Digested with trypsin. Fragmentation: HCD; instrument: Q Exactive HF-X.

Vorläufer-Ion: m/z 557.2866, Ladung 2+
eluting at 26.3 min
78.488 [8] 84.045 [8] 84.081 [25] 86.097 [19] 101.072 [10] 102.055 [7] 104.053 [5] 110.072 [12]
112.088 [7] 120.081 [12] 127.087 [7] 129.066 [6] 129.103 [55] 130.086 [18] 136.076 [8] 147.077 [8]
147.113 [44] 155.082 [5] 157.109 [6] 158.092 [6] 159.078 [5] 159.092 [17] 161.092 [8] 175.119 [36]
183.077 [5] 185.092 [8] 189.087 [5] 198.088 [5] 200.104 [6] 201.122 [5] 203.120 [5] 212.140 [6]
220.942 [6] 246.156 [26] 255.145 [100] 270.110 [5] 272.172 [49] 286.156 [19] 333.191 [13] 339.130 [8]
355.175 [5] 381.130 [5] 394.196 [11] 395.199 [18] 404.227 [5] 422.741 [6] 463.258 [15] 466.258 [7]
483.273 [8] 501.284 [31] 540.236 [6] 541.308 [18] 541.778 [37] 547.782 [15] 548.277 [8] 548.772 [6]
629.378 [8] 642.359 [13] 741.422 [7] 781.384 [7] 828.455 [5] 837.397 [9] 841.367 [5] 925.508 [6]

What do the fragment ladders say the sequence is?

The precursor ion at m/z 557.2866 carries charge 2+, so its neutral mass is 1112.559 Da.

With water plus a proton (19.018) as the starting point, the y ladder from the C-terminus reads:
y1 147.113: +128.095 = K
y2 333.191: +186.078 = W
y3 404.227: +71.036 = A
y4 501.284: +97.057 = P
y5 629.378: +128.094 = K
Last y ion to MH+: 484.19 = a stretch that the mass alone does not identify

For the b series, read from the N-terminus and start from a proton (1.007):
b ion 183.077: +182.070 = a stretch that the mass alone does not identify
b ion 270.110: +87.033 = S
b ion 781.384: +511.274 = a stretch that the mass alone does not identify
Delta mass, final b ion to full peptide (MH+ minus water): 314.17 = maybe K + W; order not shown

The complement of y 629.378 lies 215.09 from b 270.110: maybe N + T, or Q + S; order not shown

From these steps alone: (182.070 Da)S(215.09 Da)KPAWK.

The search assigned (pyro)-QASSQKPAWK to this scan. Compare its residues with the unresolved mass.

(pyro)-QA accounts for the 182.070 gap (calc. 182.069).
SQ accounts for the 215.09 gap (calc. 215.091).
Whole peptide: calculated 1112.561 Da, measured 1112.559.

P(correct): 99%
Annotated peaks: 84.045: a1, 84.081: K-17 immonium, 101.072: Q immonium, 129.103: y1-18, 130.086: y1-17, 147.113: y1, 155.082: a2, 159.092: W immonium, 183.077: b2, 270.110: b3, 333.191: y2, 339.130: b4-18, 355.175: int. PAW, 404.227: y3, 422.741: y7^2, 466.258: y8^2, 483.273: y4-18, 501.284: y4, 548.277: parent-18^2, 548.772: parent-17^2, 629.378: y5, 781.384: b8